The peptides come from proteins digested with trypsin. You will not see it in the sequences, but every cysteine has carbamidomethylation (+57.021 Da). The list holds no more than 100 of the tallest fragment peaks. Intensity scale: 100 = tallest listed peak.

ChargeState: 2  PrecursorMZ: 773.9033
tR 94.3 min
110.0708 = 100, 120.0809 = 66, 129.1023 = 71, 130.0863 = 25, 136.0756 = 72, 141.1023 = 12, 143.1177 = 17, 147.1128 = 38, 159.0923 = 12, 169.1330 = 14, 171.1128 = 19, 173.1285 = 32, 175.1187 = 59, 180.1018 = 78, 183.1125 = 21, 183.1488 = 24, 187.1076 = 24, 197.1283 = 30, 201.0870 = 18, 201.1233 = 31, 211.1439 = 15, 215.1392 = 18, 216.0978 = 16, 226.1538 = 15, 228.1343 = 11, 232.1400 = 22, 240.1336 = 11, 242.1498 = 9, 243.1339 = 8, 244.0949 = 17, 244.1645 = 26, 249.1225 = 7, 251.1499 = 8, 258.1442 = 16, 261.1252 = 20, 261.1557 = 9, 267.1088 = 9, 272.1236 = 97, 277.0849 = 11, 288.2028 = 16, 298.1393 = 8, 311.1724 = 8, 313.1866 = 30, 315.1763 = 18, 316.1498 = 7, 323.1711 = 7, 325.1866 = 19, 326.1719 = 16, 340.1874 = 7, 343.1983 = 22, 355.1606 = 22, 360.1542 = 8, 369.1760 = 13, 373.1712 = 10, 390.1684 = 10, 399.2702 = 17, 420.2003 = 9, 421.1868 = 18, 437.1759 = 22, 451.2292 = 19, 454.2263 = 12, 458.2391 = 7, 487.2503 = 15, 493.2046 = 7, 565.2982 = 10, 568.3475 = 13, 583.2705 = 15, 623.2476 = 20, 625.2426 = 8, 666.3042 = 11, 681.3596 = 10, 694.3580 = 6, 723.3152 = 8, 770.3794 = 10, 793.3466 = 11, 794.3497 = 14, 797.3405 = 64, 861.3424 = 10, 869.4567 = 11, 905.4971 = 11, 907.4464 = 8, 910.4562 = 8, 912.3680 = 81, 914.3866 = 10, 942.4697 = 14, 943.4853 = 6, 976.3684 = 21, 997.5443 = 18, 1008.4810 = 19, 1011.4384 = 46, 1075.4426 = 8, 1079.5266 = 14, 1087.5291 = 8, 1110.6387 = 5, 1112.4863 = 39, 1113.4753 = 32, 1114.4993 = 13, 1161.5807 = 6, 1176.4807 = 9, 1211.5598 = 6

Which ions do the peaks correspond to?
110.0708	immonium H
120.0809	immonium F
136.0756	immonium Y
175.1187	y1
232.1400	y2
272.1236	a3
437.1759	b4
770.3794	y6
869.4567	y7
997.5443	y8
1110.6387	y9

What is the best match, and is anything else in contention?
#1 (ac)-AGEHIKVIYFDGR	99%
Further peaks fit a co-eluting peptide: LM(ox)EFTLAVSDCNK, 2+, precursor 772.36. Ions: y1 147.1128, b2 261.1252, y2 261.1557, b3 390.1684, y3 421.1868, y5 623.2476, y7 793.3466